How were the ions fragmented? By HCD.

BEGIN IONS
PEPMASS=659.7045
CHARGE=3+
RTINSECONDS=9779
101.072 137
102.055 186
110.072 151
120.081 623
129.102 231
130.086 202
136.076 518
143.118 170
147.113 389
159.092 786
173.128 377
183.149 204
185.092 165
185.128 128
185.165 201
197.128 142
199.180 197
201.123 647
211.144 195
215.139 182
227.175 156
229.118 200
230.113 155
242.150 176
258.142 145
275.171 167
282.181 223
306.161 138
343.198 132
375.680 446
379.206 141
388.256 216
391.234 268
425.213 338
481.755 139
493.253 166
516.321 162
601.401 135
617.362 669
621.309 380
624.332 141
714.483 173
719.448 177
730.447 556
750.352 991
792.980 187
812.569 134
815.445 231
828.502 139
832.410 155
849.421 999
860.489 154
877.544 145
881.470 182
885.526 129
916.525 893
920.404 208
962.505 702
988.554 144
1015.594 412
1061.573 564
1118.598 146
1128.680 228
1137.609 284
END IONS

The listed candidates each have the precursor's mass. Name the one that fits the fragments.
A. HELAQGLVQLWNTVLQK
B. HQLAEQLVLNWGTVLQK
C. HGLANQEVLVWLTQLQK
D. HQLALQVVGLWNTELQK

C (HGLANQEVLVWLTQLQK). The b and y ions that match come to 3 for A, 4 for B, 19 for C and 4 for D.

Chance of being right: 0.99
What each peak is: y1 (147.11); y2 (275.17); y3 (388.26); y5 (617.36); y6 (730.45); y7 (916.53); y8 (1015.59); y9 (1128.68); b4 (379.21); b5 (493.25); b6 (621.31); b7 (750.35); b7²⁺ (375.68); b8 (849.42); b8²⁺ (425.21); b9 (962.51); b9²⁺ (481.76); b10 (1061.57); b11²⁺ (624.33); y1-H2O (129.10); y1-NH3 (130.09); y2-NH3 (258.14); internal LA (185.13); internal LT-H2O (197.13); internal EV-CO (201.12); internal LT (215.14); internal EV (229.12); internal TQ (230.11); internal QL (242.15); internal LTQ (343.20); imm(Q) (101.07); imm(E) (102.06); imm(H) (110.07); imm(W) (159.09)